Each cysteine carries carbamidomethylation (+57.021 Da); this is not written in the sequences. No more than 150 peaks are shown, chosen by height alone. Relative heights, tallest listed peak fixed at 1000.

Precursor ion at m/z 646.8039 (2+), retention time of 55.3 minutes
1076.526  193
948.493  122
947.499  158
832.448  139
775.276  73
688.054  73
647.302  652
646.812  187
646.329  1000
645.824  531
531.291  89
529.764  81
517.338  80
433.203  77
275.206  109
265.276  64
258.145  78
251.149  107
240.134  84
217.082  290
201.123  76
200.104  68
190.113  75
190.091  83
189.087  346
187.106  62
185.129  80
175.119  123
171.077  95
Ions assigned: y2+ 275.206, y4+ 517.338, y6+ 832.448, y7+ 947.499, y8+ 1076.526, b2+ 217.082, y8-H2O++ 529.764, a2+ 189.087, a2+ 13C 190.091
Candidates, best first: {"SEEDWEEIKK": "confident"}
Mods: none
Elemental formula: C56H85N13O22
Monoisotopic mass: 1291.5932 Da
Mass error: +0.0 ppm
Share of listed intensity explained: 28%
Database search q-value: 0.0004
Measured neutral mass: 1291.593 Da
Order taken from the database: S1-E2, W5-E6, E7-I8

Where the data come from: The sample analysed here came from Aquifex aeolicus. Sample details: strain: VF5; material: cells; medium: SME mineral medium with thiosulfate under H2/CO2; time: late exponential phase; extract: total protein extract (5% SDS), S-Trap digestion. Digest: trypsin. MS2 spectra: HCD, acquired on Q Exactive.